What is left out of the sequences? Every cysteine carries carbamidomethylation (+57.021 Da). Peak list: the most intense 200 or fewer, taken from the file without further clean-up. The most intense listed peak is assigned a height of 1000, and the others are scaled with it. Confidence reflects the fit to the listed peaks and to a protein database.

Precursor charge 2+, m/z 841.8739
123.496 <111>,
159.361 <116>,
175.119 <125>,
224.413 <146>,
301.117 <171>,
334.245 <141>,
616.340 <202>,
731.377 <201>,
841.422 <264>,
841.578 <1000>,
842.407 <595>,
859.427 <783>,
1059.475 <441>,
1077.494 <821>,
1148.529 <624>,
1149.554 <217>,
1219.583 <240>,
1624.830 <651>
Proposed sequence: GAGDYAAW[Dioxidation]QDAQEIR (highly likely, 90%)
Modified residues: dioxidation on W8 | Chemical formula: C71H103N21O27 | Calculated monoisotopic mass: 1681.7332 Da | Precursor error: +0.0 ppm | Share of listed intensity explained: 53% | Bond coverage: 8 of 14 | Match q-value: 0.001 | From protein: Far upstream element-binding protein 3 isoform X1 (LOC113494229, A0A7E5VJ04) | Location: 402-416 | Organism: Trichoplusia ni
Peak identities:
175.119	y1
301.117	b4
616.340	y5
731.377	y6
859.427	y7
1059.475	y8-H2O
1077.494	y8
1148.529	y9
1219.583	y10

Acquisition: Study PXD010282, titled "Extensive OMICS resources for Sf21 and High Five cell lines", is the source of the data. The study covers Spodoptera frugiperda and Trichoplusia ni. Enzyme: trypsin. Processing: isotope clusters collapsed and converted to charge 1; other peaks left as measured.